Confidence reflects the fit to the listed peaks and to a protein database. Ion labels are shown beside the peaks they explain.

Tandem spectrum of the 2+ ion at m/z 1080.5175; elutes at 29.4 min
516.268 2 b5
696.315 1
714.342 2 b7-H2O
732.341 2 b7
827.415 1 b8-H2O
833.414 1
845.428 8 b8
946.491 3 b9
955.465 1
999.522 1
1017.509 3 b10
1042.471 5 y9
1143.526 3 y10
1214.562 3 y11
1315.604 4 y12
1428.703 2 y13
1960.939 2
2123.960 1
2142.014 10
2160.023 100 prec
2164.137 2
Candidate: LSTDVSEITATSDTFETNTK (high)
Mods: none; Monoisotopic mass: 2159.0118 Da; Error: +4.0 ppm; Matched intensity: 87%; Bonds covered: 6 of 19; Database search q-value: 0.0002; Specificity: one end was not made by the enzyme; Order not shown by the fragments: L1-V5, S6-E7, S12-K20

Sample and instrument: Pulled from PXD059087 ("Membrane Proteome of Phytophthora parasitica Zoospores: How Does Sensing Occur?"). In terms of species, the sample is from Phytophthora nicotianae. The study asks which membrane proteins of Phytophthora parasitica zoospores could mediate environmental sensing, and whether they are polarized between flagella and cell body. Flagella and cell bodies were separated by vortexing, enriched for membrane proteins, gel-fractionated into bands and analysed by label-free LC-MS/MS in four biological replicates per fraction. The sample: material: zoospore flagella membrane fraction; time: zoospore stage; medium: V8 liquid medium, then 2% water agar for 7 days, zoospores released in water; extract: membrane-enriched (Mem-PER), SDS-PAGE gel band in-gel tryptic digest. Digest: trypsin. Instrument | timsTOF Pro.